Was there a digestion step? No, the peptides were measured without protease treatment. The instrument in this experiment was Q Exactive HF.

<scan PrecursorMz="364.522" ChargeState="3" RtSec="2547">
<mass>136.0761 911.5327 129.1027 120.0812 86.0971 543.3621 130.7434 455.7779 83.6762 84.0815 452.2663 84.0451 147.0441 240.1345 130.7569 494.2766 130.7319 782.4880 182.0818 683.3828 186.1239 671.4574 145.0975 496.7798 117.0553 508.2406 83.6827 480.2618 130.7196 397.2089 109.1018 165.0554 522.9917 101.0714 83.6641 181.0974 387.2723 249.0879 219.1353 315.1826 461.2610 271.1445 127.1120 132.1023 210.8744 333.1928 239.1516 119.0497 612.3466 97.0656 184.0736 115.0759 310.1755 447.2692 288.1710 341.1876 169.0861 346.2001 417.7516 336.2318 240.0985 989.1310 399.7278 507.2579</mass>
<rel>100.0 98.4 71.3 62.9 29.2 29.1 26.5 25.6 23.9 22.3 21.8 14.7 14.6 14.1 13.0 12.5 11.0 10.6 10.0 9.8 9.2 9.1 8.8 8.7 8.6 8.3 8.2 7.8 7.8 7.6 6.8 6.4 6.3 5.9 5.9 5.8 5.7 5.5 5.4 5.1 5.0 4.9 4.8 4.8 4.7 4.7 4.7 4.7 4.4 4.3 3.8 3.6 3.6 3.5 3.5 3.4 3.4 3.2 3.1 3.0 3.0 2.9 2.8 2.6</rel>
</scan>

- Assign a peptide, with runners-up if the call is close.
  1. GKFFSQKSY	almost certain, 99%

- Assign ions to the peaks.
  [(182.0818, "y1"), (397.2089, "y3"), (186.1239, "b2"), (333.1928, "b3"), (480.2618, "b4"), (507.2579, "y4-H2O"), (508.2406, "y4-NH3"), (315.1826, "b3-H2O"), (452.2663, "a4"), (84.0451, "imm Q-NH3"), (84.0815, "imm K-NH3"), (101.0714, "imm Q"), (120.0812, "imm F"), (136.0761, "imm Y")]